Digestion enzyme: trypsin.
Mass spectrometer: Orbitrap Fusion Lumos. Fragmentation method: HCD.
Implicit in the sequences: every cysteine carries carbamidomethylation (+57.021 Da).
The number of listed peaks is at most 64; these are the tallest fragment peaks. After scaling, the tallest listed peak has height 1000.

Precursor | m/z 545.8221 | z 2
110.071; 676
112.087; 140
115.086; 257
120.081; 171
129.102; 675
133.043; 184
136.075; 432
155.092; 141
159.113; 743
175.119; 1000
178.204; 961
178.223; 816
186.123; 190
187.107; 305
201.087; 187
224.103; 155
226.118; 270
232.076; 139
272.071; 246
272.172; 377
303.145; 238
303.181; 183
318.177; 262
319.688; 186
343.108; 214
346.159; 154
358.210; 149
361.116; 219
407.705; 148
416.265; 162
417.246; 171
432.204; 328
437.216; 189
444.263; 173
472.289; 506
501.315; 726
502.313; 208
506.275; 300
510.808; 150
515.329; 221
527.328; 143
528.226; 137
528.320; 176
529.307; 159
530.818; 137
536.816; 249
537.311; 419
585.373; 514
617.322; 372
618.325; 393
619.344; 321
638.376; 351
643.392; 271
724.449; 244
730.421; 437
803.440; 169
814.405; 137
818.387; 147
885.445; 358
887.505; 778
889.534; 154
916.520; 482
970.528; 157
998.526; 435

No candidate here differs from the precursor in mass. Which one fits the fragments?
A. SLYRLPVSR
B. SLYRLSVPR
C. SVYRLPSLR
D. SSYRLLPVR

C; SVYRLPSLR.

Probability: 99%
Fragment assignments:
- imm R-NH3, 112.09
- imm Y, 136.08
- a2, 159.11
- y1, 175.12
- b2, 187.11
- y3-NH3, 358.21
- y7-NH3 2+, 444.26
- y4, 472.29
- y8 2+, 502.31
- b4, 506.28
- prec-H2O 2+, 536.82
- prec-NH3 2+, 537.31
- y5, 585.37
- b5, 619.34
- y6-NH3, 724.45
- b7, 803.44
- y7-NH3, 887.51
- b8, 916.52